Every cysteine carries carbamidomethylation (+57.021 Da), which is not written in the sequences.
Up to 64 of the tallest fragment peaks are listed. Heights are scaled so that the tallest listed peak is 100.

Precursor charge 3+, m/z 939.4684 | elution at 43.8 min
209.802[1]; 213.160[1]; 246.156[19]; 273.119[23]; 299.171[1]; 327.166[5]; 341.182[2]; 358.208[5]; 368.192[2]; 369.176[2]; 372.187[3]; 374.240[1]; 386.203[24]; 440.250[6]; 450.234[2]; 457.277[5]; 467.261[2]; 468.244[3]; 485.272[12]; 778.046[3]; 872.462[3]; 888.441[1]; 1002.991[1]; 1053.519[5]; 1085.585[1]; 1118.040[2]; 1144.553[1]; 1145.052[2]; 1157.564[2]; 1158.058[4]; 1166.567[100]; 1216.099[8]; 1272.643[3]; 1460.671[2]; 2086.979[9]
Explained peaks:
246.156  y2
872.462  y8
1085.585  y10
888.441  y16++
1002.991  y18++
1053.519  y19++
1118.040  y20++
1166.567  y21++
1216.099  y22++
1272.643  y23++
273.119  b3
386.203  b4
485.272  b5
1157.564  y21-H2O++
1158.058  y21-NH3++
368.192  b4-H2O
369.176  b4-NH3
467.261  b5-H2O
468.244  b5-NH3
358.208  a4
457.277  a5
213.160  LV internal
299.171  GQL internal
Ranking:
* SGQLVPETQTTVTMEEGRPPFVADAR - 90%
Theoretical neutral mass: 2815.3811 Da
Mass error: +0.8 ppm
Intensity explained: 86%
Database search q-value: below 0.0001
Source protein: M20/M25/M40 family metallo-hydrolase (H16_B1105, Q0K278)
Location: 311-336
Protein's organism: Cupriavidus necator
Precursor neutral mass: 2815.383 Da
Order not fixed by the main ion series: S1-Q3, Q9-T10, T11-E16, G17-R18, P19-D24, A25-R26

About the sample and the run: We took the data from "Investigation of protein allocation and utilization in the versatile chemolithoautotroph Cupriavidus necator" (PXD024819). The sample was taken from Cupriavidus necator H16. Conditions of this sample: strain: H16 (DSM 428); genome: GCA_000009285.2; material: whole cells; setting: chemostat steady state; medium: minimal medium, ammonium limitation (fructose carbon source); dilution rate: 0.20 per hour. The peptides come from proteins digested with trypsin. These are HCD spectra acquired on Q Exactive HF.